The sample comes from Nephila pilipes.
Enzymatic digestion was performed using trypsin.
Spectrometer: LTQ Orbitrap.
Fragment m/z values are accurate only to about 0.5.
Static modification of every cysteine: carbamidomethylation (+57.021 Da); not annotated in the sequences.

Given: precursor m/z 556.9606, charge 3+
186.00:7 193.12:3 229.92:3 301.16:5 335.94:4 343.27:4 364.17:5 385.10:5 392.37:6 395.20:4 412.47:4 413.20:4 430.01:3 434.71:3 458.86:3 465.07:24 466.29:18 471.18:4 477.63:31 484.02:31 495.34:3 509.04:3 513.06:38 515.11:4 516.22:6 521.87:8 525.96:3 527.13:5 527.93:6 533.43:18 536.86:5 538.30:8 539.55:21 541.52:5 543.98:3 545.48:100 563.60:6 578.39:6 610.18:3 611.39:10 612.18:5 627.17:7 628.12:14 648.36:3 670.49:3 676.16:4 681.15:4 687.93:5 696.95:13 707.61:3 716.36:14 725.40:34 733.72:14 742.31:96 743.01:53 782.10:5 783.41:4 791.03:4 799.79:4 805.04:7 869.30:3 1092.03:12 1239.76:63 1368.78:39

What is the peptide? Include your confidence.
#1 ANDENTAGIIAQKPAR, near certain

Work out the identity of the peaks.
343.27 y(3), 471.18 y(4), 670.49 y(6), 335.94 y(6)(2+), 783.41 y(7), 392.37 y(7)(2+), 477.63 y(9)(2+), 513.06 y(10)(2+), 563.60 y(11)(2+), 1239.76 y(12), 1368.78 y(13), 742.31 y(14)(2+), 799.79 y(15)(2+), 533.43 y(15)(3+), 186.00 b(2), 301.16 b(3), 430.01 b(4), 716.36 b(7), 611.39 y(12)-H2O(2+), 413.20 b(4)-NH3, 627.17 b(6)-H2O, 628.12 b(6)-NH3, 733.72 y(14)-H2O(2+) or y(14)-NH3(2+)

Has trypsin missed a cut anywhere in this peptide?
No missed cleavages.

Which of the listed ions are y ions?
y3, y4, y6, y7, y9, y10, y11, y12, y13, y14 and y15.

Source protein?
Tubuliform egg casing silk strands structural domain-containing protein (NPIL_571941, A0A8X6MY14), residues 573 to 588.

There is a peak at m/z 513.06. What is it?
m/z 513.06 represents y(10)(2+), namely the last 10 residues (AGIIAQKPAR), charge 2+.